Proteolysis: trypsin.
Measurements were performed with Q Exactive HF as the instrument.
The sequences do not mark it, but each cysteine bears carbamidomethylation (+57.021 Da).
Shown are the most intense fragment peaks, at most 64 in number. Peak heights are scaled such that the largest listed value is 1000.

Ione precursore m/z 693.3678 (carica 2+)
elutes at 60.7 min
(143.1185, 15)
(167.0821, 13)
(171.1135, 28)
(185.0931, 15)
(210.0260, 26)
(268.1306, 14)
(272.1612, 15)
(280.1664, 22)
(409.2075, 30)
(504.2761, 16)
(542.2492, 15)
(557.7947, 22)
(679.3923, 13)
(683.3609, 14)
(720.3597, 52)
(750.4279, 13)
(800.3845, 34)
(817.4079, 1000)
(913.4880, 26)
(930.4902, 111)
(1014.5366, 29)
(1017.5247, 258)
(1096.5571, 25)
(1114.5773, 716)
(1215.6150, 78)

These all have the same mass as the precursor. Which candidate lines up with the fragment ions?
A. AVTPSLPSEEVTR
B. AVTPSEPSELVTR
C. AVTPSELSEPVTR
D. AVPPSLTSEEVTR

Option A, AVTPSLPSEEVTR.

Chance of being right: 99%
Peaks accounted for: [(143.1185, "a(2)+"), (167.0821, "int PS-H2O"), (171.1135, "b(2)+"), (185.0931, "int PS"), (272.1612, "b(3)+"), (409.2075, "y(7)++"), (504.2761, "y(4)+"), (542.2492, "int PSEEV"), (557.7947, "y(10)++"), (720.3597, "y(6)+"), (800.3845, "y(7)-NH3+"), (817.4079, "y(7)+"), (930.4902, "y(8)+"), (1017.5247, "y(9)+"), (1096.5571, "y(10)-H2O+"), (1114.5773, "y(10)+"), (1215.6150, "y(11)+")]